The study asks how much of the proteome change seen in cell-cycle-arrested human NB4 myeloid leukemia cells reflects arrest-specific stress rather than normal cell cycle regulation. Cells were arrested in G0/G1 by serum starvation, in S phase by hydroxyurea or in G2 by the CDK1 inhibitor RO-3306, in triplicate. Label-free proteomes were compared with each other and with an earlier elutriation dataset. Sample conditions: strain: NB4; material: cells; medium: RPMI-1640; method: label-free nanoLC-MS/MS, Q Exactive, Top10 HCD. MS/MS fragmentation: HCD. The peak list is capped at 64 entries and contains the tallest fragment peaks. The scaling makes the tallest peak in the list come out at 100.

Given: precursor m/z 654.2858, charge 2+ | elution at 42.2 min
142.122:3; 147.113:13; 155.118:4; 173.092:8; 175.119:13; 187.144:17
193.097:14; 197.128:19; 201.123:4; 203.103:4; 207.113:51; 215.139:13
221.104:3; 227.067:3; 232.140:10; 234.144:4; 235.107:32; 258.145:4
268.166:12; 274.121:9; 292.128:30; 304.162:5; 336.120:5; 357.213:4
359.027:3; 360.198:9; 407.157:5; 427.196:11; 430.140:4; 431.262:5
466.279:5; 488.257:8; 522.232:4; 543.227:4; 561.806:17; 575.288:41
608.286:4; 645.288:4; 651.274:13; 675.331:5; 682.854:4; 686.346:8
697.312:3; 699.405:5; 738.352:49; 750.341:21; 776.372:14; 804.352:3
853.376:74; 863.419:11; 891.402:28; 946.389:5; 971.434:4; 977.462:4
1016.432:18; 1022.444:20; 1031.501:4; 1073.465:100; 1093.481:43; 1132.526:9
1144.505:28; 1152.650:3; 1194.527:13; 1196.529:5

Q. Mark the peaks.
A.
- 175.119: y1
- 232.140: y2
- 360.198: y3
- 488.257: y4
- 575.288: y5
- 738.352: y6
- 853.376: y7
- 427.196: y7++
- 1016.432: y8
- 1073.465: y9
- 1144.505: y10
- 235.107: b2
- 292.128: b3
- 274.121: b3-H2O
- 207.113: a2
- 336.120: internal-GYD
- 407.157: internal-AGYD

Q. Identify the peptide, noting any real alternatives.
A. YAGYDYSQQGR (99%)

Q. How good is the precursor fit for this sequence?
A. The computed m/z is 654.2862; the error is therefore -0.6 ppm.